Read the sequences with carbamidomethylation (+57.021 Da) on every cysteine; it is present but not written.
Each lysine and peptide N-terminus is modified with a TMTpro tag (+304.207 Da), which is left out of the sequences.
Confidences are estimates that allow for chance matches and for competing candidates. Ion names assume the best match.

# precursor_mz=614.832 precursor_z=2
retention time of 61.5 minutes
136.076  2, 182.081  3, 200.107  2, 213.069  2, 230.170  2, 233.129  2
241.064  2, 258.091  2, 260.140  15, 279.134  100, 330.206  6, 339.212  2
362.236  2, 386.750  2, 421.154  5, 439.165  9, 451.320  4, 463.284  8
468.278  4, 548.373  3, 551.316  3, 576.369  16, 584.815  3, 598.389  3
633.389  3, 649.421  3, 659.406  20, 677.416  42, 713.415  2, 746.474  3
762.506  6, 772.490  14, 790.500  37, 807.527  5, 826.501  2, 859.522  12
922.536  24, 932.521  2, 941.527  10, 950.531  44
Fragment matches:
182.08	y1
279.13	y2
439.17	y3
362.24	b1
463.28	b2
576.37	b3
677.42	b4
790.50	b5
950.53	b6
421.15	y3-H2O
659.41	b4-H2O
772.49	b5-H2O
932.52	b6-H2O
548.37	a3
649.42	a4
762.51	a5
922.54	a6
258.09	int. CP
136.08	Imm-Y
Proposed peptide: GTLTLCPY (prob. 99%)
PTMs: only the fixed ones
Matched intensity: 79%
Source protein: 26S proteasome non-ATPase regulatory subunit 2 (Psmd2, Q8VDM4)
Residues: 774-781
Species: Mus musculus
Termini: one end was not made by the enzyme

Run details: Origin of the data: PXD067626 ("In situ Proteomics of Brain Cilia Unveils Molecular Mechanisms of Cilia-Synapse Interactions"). The biological source of the sample is Mus musculus. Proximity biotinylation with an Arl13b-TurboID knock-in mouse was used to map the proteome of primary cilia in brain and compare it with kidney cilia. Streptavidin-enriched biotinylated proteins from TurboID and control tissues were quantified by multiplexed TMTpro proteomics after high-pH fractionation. Sample conditions: extract: streptavidin-enriched biotinylated proteins; fraction: fraction 7. Enzyme used for proteolysis: trypsin. Fragmentation used: HCD.